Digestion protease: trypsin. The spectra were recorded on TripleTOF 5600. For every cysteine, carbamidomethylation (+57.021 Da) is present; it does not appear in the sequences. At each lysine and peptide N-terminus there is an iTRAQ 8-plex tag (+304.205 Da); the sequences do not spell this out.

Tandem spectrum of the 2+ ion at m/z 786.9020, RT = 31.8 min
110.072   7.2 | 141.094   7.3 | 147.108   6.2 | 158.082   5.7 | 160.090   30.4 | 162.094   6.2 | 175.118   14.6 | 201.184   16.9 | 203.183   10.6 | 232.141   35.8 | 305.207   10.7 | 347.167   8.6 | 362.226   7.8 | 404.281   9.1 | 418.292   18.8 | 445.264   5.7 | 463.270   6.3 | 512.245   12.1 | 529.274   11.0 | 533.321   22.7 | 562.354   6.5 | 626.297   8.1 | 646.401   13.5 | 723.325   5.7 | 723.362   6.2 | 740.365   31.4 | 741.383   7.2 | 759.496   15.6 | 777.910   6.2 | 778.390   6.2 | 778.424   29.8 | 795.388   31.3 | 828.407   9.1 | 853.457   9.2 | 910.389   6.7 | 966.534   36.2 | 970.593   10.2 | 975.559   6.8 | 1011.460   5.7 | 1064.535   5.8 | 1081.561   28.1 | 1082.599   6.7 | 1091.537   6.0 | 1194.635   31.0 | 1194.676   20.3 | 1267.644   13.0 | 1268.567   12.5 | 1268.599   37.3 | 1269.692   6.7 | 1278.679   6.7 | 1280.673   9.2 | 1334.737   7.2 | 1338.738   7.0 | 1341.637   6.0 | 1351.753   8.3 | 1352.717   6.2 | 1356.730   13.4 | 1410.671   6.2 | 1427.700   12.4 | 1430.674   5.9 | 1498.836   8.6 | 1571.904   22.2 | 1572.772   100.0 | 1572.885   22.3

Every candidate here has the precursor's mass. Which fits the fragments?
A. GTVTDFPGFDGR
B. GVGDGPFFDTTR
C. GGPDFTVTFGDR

(A)
Ion types: b and y; matched: 9 for A, 2 for B and 4 for C.

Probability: 99%
Peak annotations:
y1	175.12
y2	232.14
y3	347.17
b2-H2O	445.26
b3	562.35
parent-H2O^2	777.91
parent-NH3^2	778.39
b5	778.42
y7	795.39
y8	910.39
y9	1011.46
b10	1341.64